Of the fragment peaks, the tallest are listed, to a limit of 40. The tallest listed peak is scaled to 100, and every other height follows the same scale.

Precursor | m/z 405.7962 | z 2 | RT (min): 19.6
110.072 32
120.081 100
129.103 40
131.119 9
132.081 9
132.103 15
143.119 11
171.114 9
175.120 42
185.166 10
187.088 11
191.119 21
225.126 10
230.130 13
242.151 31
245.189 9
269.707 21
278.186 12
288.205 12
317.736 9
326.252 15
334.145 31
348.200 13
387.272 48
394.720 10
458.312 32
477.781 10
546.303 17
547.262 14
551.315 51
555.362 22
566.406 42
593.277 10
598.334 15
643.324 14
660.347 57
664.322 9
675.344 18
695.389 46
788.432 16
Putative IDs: no peptide assigned

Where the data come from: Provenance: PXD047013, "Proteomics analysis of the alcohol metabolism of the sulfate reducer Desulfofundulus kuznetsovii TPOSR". The sample was obtained from Desulfofundulus sp. TPOSR. Sample details: strain: TPOSR (DSM 110707); genome: GCF_011393055.1; material: cells; treatment: lactate (20 mM) as electron donor; time: mid-exponential phase. For digestion, trypsin was used. How were the spectra acquired? On Orbitrap Exploris 480, using HCD.